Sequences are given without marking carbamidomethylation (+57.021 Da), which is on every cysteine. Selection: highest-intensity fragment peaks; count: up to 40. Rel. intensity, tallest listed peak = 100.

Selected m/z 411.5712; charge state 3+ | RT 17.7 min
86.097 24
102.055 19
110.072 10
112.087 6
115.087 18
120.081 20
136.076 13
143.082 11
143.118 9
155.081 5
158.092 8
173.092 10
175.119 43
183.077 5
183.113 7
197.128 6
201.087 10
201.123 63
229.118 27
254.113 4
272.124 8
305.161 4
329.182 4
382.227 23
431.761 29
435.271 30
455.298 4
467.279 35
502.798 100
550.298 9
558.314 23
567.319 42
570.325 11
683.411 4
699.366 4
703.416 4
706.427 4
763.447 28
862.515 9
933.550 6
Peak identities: 86.10 -> imm(L/I), 102.06 -> imm(E), 112.09 -> imm(R-NH3), 115.09 -> int AA-CO, 120.08 -> imm(F), 143.08 -> int AA, 158.09 -> y1-NH3, 173.09 -> int EA-CO, 175.12 -> y1, 183.08 -> int EA-H2O, 201.09 -> int EA, 201.12 -> a2, 229.12 -> b2, 254.11 -> int EAA-H2O, 272.12 -> int EAA, 305.16 -> y2-NH3, 329.18 -> int GK[Dimethyl]D, 382.23 -> y6++, 431.76 -> y7++, 435.27 -> y3, 467.28 -> y8++, 502.80 -> y9++, 550.30 -> y4, 558.31 -> y10-H2O++, 567.32 -> y10++, 683.41 -> b7, 706.43 -> y5, 763.45 -> y6, 862.52 -> y7, 933.55 -> y8
Peptide call: VEAAVGK[Dimethyl]DLFR (prob. 90%)
Mods: dimethylation on K7; Formula: C56H93N15O16; Calculated mass: 1231.6925 Da; Precursor error: -0.6 ppm; Matched intensity: 90%; Bonds covered: 9 of 10; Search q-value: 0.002; Protein: Glutathione S-transferase theta-1 (Gstt1, Q64471); Organism: Mus musculus

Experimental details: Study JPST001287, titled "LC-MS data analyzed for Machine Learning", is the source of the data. The sample is from Mus musculus. Experimental condition: strain: C57BL/6; material: liver; health: healthy adult male; extract: tryptic and Lys-C peptides; mix: light and heavy dimethyl-labelled liver digest 1:1. Cleaved with trypsin. Data acquired on Q Exactive.